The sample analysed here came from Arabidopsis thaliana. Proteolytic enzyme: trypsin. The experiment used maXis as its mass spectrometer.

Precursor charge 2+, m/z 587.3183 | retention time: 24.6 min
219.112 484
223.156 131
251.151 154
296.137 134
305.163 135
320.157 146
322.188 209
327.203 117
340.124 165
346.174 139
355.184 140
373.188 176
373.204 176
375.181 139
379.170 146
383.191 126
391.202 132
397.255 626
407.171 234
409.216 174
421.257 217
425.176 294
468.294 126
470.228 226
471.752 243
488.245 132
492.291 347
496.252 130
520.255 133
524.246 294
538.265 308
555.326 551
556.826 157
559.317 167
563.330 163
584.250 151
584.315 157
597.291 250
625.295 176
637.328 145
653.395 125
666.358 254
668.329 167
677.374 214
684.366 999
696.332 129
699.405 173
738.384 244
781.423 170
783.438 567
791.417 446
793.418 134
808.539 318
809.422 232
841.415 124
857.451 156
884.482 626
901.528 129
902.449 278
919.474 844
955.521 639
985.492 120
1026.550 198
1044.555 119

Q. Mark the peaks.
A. y6 (684.366), y9 (955.521), y3 (397.255), y8 (884.482), y7 (783.438), y5 (555.326), b2 (219.112), internal ESAH (425.176), y6-H2O (666.358), internal AHL (322.188), y10 (1026.550), b4-H2O (373.188), internal SAHL (409.216), internal SAH (296.137), b4 (391.202), y4 (468.294)

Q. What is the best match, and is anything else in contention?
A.
1) FAATVESAHLK (99%)

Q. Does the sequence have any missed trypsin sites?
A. No site was missed.

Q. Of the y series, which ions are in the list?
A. y3, y4, y5, y6, y7, y8, y9 and y10.

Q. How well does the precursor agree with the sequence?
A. We calculate m/z 587.3168, so the error is +2.6 ppm.